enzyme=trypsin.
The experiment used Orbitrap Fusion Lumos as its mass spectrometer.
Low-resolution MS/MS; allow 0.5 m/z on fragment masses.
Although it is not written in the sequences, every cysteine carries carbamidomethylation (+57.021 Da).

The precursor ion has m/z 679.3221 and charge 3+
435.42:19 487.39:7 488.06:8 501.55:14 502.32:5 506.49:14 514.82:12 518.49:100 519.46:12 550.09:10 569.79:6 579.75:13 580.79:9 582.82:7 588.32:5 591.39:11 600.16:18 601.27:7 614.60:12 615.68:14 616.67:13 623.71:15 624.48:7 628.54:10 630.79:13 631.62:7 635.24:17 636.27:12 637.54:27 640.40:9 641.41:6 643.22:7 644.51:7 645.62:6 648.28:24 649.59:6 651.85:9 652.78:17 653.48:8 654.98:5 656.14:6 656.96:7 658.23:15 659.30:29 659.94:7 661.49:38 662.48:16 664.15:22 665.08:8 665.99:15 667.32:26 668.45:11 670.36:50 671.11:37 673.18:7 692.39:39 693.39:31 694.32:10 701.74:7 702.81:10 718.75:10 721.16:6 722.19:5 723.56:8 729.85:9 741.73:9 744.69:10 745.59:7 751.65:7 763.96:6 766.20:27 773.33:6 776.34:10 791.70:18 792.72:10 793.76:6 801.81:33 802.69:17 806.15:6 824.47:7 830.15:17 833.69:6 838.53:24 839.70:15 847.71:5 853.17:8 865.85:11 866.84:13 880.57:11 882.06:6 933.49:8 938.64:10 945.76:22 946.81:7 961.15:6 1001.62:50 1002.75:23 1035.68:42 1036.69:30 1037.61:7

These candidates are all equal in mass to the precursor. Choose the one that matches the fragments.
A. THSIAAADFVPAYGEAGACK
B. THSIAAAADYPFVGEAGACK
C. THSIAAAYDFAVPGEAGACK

Answer: B
In terms of matched b and y ions, the counts are 14 for A, 25 for B and 14 for C.

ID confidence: firm, 99%
Ions assigned: 435.42 is y4, 506.49 is y5, 635.24 is y6, 692.39 is y7, 791.70 is y8, 938.64 is y9, 1035.68 is y10, 518.49 is y10^2, 600.16 is y11^2, 763.96 is y15^2, 723.56 is b8, 838.53 is b9, 1001.62 is b10, 501.55 is b10^2, 550.09 is b11^2, 623.71 is b12^2, 766.20 is b15^2, 801.81 is b16^2, 830.15 is b17^2, 865.85 is b18^2, 945.76 is b19^2, 792.72 is y8 isotope, 839.70 is b9 isotope, 1002.75 is b10 isotope, 1036.69 is y10 isotope